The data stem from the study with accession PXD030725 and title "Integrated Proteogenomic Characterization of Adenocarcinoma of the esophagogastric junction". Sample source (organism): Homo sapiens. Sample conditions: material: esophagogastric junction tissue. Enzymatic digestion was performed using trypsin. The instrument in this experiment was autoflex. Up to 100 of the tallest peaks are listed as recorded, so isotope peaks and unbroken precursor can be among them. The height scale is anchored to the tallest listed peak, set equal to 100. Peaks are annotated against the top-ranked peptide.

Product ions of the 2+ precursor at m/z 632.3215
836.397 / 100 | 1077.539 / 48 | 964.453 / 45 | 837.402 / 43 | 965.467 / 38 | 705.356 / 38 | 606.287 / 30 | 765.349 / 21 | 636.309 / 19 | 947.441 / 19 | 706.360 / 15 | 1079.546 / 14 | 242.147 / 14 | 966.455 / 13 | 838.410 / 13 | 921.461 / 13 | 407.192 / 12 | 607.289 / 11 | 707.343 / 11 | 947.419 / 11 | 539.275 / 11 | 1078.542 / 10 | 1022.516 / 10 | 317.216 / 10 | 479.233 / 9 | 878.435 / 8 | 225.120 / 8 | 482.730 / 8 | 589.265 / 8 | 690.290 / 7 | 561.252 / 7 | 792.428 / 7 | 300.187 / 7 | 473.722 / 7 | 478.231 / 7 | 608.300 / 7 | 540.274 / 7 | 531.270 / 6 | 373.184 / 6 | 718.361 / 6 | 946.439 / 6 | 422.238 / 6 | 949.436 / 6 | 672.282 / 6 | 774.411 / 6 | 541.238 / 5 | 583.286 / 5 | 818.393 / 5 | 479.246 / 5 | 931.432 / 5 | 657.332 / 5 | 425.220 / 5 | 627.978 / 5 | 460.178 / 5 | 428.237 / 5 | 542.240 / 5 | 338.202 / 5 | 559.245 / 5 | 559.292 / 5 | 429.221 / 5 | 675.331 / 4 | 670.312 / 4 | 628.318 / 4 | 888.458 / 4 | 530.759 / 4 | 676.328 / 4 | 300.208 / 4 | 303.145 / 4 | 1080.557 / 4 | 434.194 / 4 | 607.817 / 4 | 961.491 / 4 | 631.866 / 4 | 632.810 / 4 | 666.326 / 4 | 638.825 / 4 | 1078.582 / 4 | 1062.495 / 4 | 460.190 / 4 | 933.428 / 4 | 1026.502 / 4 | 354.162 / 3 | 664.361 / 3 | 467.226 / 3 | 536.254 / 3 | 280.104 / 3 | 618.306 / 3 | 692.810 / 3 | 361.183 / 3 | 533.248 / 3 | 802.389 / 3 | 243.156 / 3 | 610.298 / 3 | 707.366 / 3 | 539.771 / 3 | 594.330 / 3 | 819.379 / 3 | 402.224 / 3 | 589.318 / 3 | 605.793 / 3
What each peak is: 407.19 y3, 478.23 y4, 606.29 y5, 705.36 y6, 836.40 y7, 964.45 y8, 482.73 y8²⁺, 1077.54 y9, 539.28 y9²⁺, 300.19 b3, 559.29 b5, 589.27 y5-NH3, 818.39 y7-H2O, 819.38 y7-NH3, 946.44 y8-H2O, 947.42 y8-NH3, 473.72 y8-H2O²⁺, 530.76 y9-NH3²⁺, 242.15 internal-LQ, 607.29 y5+i, 706.36 y6+i, 707.37 y6+2i, 837.40 y7+i, 838.41 y7+2i, 1078.54 y9+i
Peptide: SVLQMVQAMEK, 0.99
Calculated mass: 1262.6363 Da | Mass error: -6.2 ppm | Intensity explained: 50% | From protein: UDP-glucose 4-epimerase (GALE, Q14376) | Location: 276-286 | Organism: Homo sapiens | Measured neutral mass: 1262.628 Da | Cleavage: one end was not made by the enzyme | Residues the ladder does not order: S1-V2, M9-K11